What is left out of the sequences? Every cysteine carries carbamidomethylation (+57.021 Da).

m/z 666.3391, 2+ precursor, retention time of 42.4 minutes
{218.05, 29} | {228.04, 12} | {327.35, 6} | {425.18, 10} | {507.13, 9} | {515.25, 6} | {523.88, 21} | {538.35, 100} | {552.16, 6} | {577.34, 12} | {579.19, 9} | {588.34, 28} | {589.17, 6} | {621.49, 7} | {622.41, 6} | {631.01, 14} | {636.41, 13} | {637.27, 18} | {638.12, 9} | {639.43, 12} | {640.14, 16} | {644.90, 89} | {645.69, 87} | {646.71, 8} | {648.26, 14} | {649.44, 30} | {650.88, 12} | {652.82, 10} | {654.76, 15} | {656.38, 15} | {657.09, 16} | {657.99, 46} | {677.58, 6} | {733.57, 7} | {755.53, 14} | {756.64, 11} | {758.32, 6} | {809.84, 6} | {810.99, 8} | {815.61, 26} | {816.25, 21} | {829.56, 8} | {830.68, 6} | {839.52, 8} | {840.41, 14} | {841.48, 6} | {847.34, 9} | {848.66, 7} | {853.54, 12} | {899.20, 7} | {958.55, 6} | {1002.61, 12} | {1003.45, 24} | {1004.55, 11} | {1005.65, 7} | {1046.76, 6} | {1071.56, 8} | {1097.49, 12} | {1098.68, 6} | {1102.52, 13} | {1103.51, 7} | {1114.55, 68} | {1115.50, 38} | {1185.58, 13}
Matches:
* [+43.0058]-IEAQNRPFDAK [90%]
PTMs: carbamylation on the N-terminus | Chemical formula: C57H90N18O19 | Error: +0.5 ppm | Share of listed intensity explained: 24% | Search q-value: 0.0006 | Protein: Myosin-2 (Myh2, G3UW82) | Residues: 25-35 | Organism: Mus musculus | Stretches of unproven order: A3-Q4, P7-D9
Marked peaks:
b9 1114.55
b9 13C 1115.50
y2 218.05
y10^2 588.34
y9^2 523.88
b6 755.53
b10 1185.58
y5 577.34
b9-17 1097.49
y7 847.34
y7-18 829.56
y6 733.57
y8-17 958.55
b9-17 13C 1098.68

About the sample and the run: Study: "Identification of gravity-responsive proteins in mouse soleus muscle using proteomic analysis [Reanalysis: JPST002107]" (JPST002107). Taxonomy: Mus musculus. Conditions of this sample: strain: C57BL/6J; material: soleus muscle; treatment: hypergravity. Proteolytic enzyme: trypsin. The spectra were recorded on LTQ Orbitrap Elite. Low-resolution MS/MS; allow 0.5 m/z on fragment masses.